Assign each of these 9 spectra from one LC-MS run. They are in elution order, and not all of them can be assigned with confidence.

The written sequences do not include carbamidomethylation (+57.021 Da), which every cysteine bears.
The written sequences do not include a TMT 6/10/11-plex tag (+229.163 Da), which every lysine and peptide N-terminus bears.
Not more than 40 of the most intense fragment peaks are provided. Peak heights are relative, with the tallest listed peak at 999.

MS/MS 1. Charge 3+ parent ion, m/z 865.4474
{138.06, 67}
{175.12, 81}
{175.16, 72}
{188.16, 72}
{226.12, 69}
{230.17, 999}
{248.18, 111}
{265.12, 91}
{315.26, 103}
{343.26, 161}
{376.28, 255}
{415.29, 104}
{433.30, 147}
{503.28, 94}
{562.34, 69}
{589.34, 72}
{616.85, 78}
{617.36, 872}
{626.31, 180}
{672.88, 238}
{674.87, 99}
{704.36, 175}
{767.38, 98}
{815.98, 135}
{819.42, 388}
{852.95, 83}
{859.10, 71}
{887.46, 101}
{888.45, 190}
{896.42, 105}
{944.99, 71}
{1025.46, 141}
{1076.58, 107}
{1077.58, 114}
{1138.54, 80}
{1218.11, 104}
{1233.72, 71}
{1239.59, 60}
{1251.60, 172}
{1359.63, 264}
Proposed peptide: LCNSPSPQMN(deam)GKPCEGK at M+2
ID confidence: probable
Protein match: Thrombospondin-1 (THBS1, Q28178); Location: 461-477; Neutral mass: 2593.320 Da (M+2 peak)
Annotated peaks: 226.12 [int(PQ)] | 230.17 [cleaved tag] | 315.26 [a_1] | 343.26 [b_1] | 376.28 [y_1] | 415.29 [y_2-H2O] | 433.30 [y_2] | 503.28 [b_2] | 562.34 [y_3] | 617.36 [y_7++] | 674.87 [y_8++] | 704.36 [b_4] | 819.42 [y_5] | 852.95 [y_11++] | 859.10 [prec-NH3+++] | 887.46 [b_12++] | 888.45 [b_6] | 944.99 [y_13++] | 1359.63 [b_10]

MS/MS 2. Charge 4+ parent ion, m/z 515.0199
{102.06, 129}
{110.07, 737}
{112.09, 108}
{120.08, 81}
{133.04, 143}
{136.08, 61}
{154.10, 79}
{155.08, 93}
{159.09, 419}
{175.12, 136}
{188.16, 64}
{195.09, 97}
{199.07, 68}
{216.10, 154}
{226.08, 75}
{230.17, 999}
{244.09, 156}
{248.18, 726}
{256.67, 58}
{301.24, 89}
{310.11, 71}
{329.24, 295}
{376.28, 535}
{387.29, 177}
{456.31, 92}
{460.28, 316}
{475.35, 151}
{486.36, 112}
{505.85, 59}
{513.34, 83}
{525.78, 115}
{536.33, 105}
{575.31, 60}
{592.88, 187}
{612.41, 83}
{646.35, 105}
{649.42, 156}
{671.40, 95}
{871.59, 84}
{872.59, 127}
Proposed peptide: VMWCTVGHDEHVK at M+1
ID confidence: confident
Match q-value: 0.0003; Protein match: Inhibitor of carbonic anhydrase (INHCA, A0A3Q1MUV9); Location: 363-375; Neutral mass: 2056.050 Da (M+1 peak)
Annotated peaks: 102.06 [Imm-E] | 110.07 [Imm-H] | 133.04 [Imm-C(cam)] | 159.09 [Imm-W] | 230.17 [cleaved tag] | 301.24 [a_1] | 310.11 [int(GHD)] | 329.24 [b_1] | 376.28 [y_1] | 460.28 [b_2] | 475.35 [y_2] | 525.78 [y_7++] | 575.31 [y_8++] | 612.41 [y_3] | 646.35 [b_3]

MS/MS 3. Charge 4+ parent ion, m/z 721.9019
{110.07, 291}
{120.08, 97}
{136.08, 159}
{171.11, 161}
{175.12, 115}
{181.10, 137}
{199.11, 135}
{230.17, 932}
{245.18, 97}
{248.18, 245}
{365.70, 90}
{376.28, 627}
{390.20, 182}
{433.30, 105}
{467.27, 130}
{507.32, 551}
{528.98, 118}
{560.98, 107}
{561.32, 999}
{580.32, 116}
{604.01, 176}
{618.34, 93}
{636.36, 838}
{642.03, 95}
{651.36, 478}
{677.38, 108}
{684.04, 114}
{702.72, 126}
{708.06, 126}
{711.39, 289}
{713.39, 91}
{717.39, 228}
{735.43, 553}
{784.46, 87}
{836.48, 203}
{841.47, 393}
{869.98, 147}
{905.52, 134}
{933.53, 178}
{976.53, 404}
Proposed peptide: CPSRPWKPVN(deam)GVNPTVEMK
ID confidence: probable
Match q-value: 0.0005; Neutral mass: 2883.578 Da
Annotated peaks: 171.11 [int(PT-CO)] | 181.10 [int(PT-H2O)] | 199.11 [int(PT)] | 230.17 [cleaved tag] | 365.70 [b_4++] | 376.28 [y_1] | 390.20 [b_1] | 467.27 [y_6++] | 507.32 [y_2] | 561.32 [b_10+++] | 580.32 [b_11+++] | 636.36 [y_3] | 651.36 [b_13+++] | 677.38 [b_7-NH3++] | 717.39 [b_15+++] | 735.43 [y_4] | 836.48 [y_5] | 841.47 [b_10++] | 869.98 [b_11++] | 933.53 [y_6] | 976.53 [b_13++]

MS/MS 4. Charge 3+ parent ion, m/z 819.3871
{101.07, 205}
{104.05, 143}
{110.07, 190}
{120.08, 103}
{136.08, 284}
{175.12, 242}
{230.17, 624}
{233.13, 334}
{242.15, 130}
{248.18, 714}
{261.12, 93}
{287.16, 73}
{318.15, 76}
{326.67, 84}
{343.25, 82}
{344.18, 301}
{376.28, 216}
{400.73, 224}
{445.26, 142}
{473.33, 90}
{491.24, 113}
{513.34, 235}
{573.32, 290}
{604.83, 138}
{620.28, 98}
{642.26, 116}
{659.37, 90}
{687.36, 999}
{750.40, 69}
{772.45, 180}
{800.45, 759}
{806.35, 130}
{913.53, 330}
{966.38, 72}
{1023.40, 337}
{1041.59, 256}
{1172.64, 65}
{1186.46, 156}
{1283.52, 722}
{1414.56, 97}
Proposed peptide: NTQNLLQMPYGCGEQ(deam)NMAR at M+1
ID confidence: probable
Also possible: NTQNLLQMPYGCGEQN(deam)MAR at M+1 (unlikely)
Protein match: Alpha-2-macroglobulin (A2M, Q7SIH1); Location: 998-1016; Neutral mass: 2455.139 Da (M+1 peak)
Annotated peaks (best match): 101.07 [Imm-Q] | 104.05 [Imm-M] | 136.08 [Imm-Y] | 175.12 [y_1] | 230.17 [cleaved tag] | 233.13 [int(PY-CO)] | 242.15 [int(LQ)] | 261.12 [int(PY)] | 318.15 [int(PYG)] | 445.26 [b_2] | 491.24 [y_4] | 573.32 [b_3] | 620.28 [y_5] | 642.26 [y_11++] | 659.37 [a_4] | 687.36 [b_4] | 772.45 [a_5] | 800.45 [b_5] | 806.35 [y_7] | 913.53 [b_6] | 966.38 [y_8] | 1023.40 [y_9] | 1041.59 [b_7] | 1172.64 [b_8] | 1186.46 [y_10] | 1283.52 [y_11] | 1414.56 [y_12]

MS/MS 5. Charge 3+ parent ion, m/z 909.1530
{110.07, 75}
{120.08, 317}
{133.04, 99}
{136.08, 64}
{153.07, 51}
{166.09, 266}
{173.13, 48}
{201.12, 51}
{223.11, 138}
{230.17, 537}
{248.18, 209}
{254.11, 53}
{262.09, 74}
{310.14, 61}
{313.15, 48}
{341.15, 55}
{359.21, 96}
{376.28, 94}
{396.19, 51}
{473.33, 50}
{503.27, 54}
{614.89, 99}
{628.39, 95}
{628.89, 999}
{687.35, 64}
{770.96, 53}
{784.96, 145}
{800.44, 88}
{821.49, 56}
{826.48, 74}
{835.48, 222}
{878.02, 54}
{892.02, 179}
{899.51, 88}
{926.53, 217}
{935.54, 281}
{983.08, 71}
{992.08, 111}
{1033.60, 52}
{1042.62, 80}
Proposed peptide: ESGPSLVKPSQTLSLTCTASGF
ID confidence: confident
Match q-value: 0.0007; Neutral mass: 2724.437 Da
Annotated peaks: 120.08 [Imm-F] | 133.04 [Imm-C(cam)] | 166.09 [y_1] | 173.13 [int(SL-CO)] | 201.12 [int(SL)] | 223.11 [y_2] | 230.17 [cleaved tag] | 262.09 [int(TC)] | 310.14 [y_3] | 313.15 [int(PSQ)] | 359.21 [b_1] | 503.27 [b_3] | 628.89 [b_8++] | 687.35 [b_5] | 784.96 [b_11++] | 800.44 [b_6] | 826.48 [b_12-H2O++] | 835.48 [b_12++] | 892.02 [b_13++] | 899.51 [b_7] | 926.53 [b_14-H2O++] | 935.54 [b_14++] | 983.08 [b_15-H2O++] | 992.08 [b_15++] | 1033.60 [b_16-H2O++] | 1042.62 [b_16++]

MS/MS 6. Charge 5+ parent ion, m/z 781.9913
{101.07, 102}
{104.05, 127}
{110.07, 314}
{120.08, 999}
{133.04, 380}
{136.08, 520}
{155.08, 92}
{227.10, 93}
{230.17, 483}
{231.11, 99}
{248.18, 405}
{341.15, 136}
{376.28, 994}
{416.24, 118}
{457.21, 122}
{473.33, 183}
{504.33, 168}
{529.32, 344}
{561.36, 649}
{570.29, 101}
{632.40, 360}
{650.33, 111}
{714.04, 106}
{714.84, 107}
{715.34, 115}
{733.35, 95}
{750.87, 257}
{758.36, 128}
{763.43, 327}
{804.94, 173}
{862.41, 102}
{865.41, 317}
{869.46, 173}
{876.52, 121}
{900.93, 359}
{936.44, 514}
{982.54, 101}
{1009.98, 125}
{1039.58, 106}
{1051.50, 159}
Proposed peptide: EFGSPDGVCLHSVDAAFTCP(ox)GSSQLYIMAGQK at M+2
ID confidence: probable
Protein match: Hemopexin (HPX, Q3SZV7); Location: 341-372; Neutral mass: 3904.920 Da (M+2 peak)
Annotated peaks: 101.07 [Imm-Q] | 104.05 [Imm-M] | 110.07 [Imm-H] | 120.08 [Imm-F] | 133.04 [Imm-C(cam)] | 136.08 [Imm-Y] | 230.17 [cleaved tag] | 376.28 [y_1] | 504.33 [y_2] | 561.36 [y_3] | 632.40 [y_4] | 650.33 [b_4] | 714.84 [b_11++] | 715.34 [b_11++ iso1] | 758.36 [b_12++] | 763.43 [y_5] | 862.41 [b_6] | 865.41 [b_14++] | 876.52 [y_6] | 900.93 [b_15++] | 936.44 [b_16++] | 1009.98 [b_17++] | 1039.58 [y_7] | 1051.50 [b_18-H2O++]

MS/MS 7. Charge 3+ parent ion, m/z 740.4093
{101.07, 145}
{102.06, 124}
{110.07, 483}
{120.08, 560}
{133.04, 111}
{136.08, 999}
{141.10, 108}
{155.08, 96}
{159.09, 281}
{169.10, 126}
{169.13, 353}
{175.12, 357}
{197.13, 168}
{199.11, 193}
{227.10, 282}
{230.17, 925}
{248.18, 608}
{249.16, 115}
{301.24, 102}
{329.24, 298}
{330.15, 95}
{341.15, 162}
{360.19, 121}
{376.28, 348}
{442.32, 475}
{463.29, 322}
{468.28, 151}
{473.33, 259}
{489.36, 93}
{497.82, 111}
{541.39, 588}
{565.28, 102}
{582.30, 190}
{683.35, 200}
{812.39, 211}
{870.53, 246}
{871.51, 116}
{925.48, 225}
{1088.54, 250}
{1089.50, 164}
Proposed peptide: VIVPMM(ox)TLYLETPYFR at M+1
ID confidence: possible
Also possible: VIVPM(ox)MTLYLETPYFR at M+1 (possible)
The fragments leave the site open.
Neutral mass: 2218.206 Da (M+1 peak)
Annotated peaks (best match): 102.06 [Imm-E] | 120.08 [Imm-F] | 136.08 [Imm-Y] | 169.13 [int(VP-CO)] | 175.12 [y_1] | 197.13 [int(VP)] | 199.11 [int(TP)] | 230.17 [cleaved tag] | 301.24 [a_1] | 329.24 [b_1] | 442.32 [b_2] | 541.39 [b_3] | 565.28 [y_4-NH3] | 582.30 [y_4] | 683.35 [y_5] | 812.39 [y_6] | 925.48 [y_7] | 1088.54 [y_8]

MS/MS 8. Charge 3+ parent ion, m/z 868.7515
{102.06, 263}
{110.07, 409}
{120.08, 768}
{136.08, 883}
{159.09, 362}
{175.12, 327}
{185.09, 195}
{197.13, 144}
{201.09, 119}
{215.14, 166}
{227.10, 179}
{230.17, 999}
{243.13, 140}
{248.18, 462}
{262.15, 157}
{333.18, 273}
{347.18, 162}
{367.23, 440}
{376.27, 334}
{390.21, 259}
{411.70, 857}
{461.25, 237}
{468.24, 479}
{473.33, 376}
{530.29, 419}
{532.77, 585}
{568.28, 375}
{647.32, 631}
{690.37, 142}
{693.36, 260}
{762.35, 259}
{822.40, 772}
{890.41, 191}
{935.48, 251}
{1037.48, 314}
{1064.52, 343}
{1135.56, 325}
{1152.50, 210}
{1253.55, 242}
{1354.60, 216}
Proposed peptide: HYYELEALTTDFQDWAGASR at M+2
ID confidence: confident
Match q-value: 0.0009; Protein match: Corticosteroid-binding globulin (SERPINA6, E1BF81); Location: 148-167; Neutral mass: 2603.233 Da (M+2 peak)
Annotated peaks: 102.06 [Imm-E] | 110.07 [Imm-H] | 120.08 [Imm-F] | 136.08 [Imm-Y] | 159.09 [Imm-W] | 175.12 [y_1] | 197.13 [int(LT-H2O)] | 201.09 [int(EA)] | 215.14 [int(LT)] | 230.17 [cleaved tag] | 243.13 [int(EL)] | 262.15 [y_2] | 333.18 [y_3] | 347.18 [b_3++] | 367.23 [b_1] | 390.21 [y_4] | 411.70 [b_4++] | 461.25 [y_5] | 468.24 [b_5++] | 530.29 [b_2] | 532.77 [b_6++] | 568.28 [b_7++] | 647.32 [y_6] | 693.36 [b_3] | 762.35 [y_7] | 822.40 [b_4] | 890.41 [y_8] | 935.48 [b_5] | 1037.48 [y_9] | 1064.52 [b_6] | 1135.56 [b_7] | 1152.50 [y_10] | 1253.55 [y_11] | 1354.60 [y_12]

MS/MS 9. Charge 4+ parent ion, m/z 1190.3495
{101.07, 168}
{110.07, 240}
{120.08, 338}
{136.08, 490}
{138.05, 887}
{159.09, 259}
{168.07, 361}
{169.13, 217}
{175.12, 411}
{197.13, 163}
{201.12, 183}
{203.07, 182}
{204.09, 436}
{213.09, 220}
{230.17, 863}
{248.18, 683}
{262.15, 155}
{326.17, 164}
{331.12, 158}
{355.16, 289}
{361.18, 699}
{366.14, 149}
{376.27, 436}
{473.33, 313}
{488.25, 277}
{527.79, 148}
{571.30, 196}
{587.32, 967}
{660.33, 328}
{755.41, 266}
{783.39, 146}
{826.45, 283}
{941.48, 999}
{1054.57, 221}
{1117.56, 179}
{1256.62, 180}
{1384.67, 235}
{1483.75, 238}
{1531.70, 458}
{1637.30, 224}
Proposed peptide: EEVPAADLSDQVPDTESETKILLQGTPVAQMTEDAIDGER at M+2
ID confidence: likely
Also possible: EEVPAADLSDQVPDTESETKILLQ(deam)GTPVAQMTEDAIDGER at M+1 (unlikely)
Either deamidation, or the instrument picked a heavier isotope.
Protein match: Complement C3 (C3, Q2UVX4); Location: 959-998; Neutral mass: 4757.369 Da (M+2 peak)
Annotated peaks (best match): 101.07 [Imm-Q] | 169.13 [int(VP-CO)] | 175.12 [y_1] | 197.13 [int(VP)] | 201.12 [int(LS)] | 203.07 [int(SD)] | 213.09 [int(PD)] | 230.17 [cleaved tag] | 326.17 [int(EVP)] | 331.12 [int(SDQ)] | 355.16 [int(PAAD)] | 361.18 [y_3] | 488.25 [b_2] | 587.32 [b_3] | 660.33 [y_6] | 755.41 [b_5] | 826.45 [b_6] | 941.48 [b_7] | 1256.62 [b_10] | 1384.67 [b_11] | 1483.75 [b_12] | 1531.70 [y_14]

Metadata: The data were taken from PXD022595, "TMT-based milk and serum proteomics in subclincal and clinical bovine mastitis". Biological source: Bos taurus. Peptides were generated by digestion with trypsin. Instrument: Q Exactive.